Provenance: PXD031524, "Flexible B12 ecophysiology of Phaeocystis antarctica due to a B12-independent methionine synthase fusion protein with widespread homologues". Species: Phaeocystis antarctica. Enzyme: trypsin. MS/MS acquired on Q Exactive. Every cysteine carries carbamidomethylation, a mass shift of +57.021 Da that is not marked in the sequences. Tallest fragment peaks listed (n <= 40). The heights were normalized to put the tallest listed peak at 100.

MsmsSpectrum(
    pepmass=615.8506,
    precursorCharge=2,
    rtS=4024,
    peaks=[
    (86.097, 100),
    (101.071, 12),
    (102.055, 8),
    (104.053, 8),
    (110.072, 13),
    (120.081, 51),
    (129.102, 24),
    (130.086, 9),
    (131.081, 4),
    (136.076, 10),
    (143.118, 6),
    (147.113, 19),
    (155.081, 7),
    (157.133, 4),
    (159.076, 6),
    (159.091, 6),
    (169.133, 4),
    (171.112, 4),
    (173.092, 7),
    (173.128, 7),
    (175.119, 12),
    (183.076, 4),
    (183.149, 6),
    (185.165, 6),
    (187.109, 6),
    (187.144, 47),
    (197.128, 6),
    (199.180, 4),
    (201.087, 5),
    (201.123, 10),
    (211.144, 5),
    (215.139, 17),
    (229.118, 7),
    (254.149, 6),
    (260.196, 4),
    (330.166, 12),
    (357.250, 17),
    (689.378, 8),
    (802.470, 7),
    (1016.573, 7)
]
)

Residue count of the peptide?
A total of 11 residues.

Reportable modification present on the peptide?
Nope.

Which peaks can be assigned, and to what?
y1 +K: 147.11
y2 +L: 260.20
y6: 689.38
y7 +I: 802.47
b2 +TL: 215.14
b3 +D: 330.17
y1-H2O: 129.10
y1-NH3: 130.09
b2-H2O: 197.13
a2: 187.14
internal LD-CO: 201.12
internal LD: 229.12
L/I immonium: 86.10

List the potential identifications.
TLDVITNDVLK
Confidence in the match: almost certain, 99%

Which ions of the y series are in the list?
y1, y2, y6 and y7.

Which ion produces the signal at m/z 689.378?
m/z 689.378: y6, the last 6 residues (TNDVLK), charge 1+.

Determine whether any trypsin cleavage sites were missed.
No site was missed.

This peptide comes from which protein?
fructose-bisphosphatase (PANT1444_LOCUS8396, A0A7S0HLS7), residues 126 to 136.